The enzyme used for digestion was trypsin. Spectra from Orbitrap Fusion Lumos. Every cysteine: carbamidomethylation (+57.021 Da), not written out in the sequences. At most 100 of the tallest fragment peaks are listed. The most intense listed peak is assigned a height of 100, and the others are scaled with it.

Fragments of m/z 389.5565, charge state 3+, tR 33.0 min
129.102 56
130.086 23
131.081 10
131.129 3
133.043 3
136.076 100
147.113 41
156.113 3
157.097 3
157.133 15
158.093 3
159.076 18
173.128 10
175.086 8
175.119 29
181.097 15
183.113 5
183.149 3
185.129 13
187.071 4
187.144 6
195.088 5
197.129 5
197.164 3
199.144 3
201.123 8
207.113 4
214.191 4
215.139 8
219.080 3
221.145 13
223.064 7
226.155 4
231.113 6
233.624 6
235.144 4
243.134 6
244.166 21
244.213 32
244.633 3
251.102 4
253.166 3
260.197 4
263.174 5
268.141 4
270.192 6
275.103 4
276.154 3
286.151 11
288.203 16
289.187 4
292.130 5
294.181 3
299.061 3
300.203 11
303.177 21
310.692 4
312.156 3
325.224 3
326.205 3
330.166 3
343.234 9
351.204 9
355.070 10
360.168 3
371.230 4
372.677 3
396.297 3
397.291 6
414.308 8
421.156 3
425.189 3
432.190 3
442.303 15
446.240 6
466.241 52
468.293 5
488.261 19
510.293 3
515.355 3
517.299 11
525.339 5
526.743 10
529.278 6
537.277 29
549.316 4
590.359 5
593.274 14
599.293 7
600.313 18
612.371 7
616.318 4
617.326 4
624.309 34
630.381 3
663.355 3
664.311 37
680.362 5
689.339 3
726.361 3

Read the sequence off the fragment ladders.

Neutral precursor mass: 1165.648 Da, from m/z 389.5565 at charge 3+.

y ions in order from the C-terminus, measured from water plus a proton (19.018):
y1 175.119: +156.101 = R
y2 303.177: +128.058 = Q
y3 466.241: +163.064 = Y
y4 537.277: +71.036 = A
y5 624.309: +87.032 = S
Taking the last y ion from MH+ leaves 542.35 = an unresolved gap

b ions: N-terminus first, starting mass one proton (1.007):
b? 343.234: +342.227 = an unresolved gap
b? 442.303: +99.069 = V
b? 630.381: +188.078 = possibly G + M, or S + T

b 442.303 plus y 624.309 differs from the neutral mass plus two protons by 101.05 = T

The steps fix [gap 342.227]VTSAYQR, where a mass stands for residues that they leave open.

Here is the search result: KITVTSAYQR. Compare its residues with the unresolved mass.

The gap of 342.227 is KIT, calculated 342.227.
Total: 1165.646 Da calculated, 1165.648 Da from the precursor.

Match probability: 99%
Fragment matches:
  136.076 Imm-Y
  158.093 y1-NH3
  175.119 y1
  214.191 a2
  233.624 y3++
  263.174 b5-H2O++
  286.151 y2-NH3
  303.177 y2
  325.224 b3-H2O
  326.205 b3-NH3
  343.234 b3
  414.308 a4
  442.303 b4
  466.241 y3
  488.261 b9-NH3++
  525.339 b5-H2O
  537.277 y4
  612.371 b6-H2O
  624.309 y5
  630.381 b6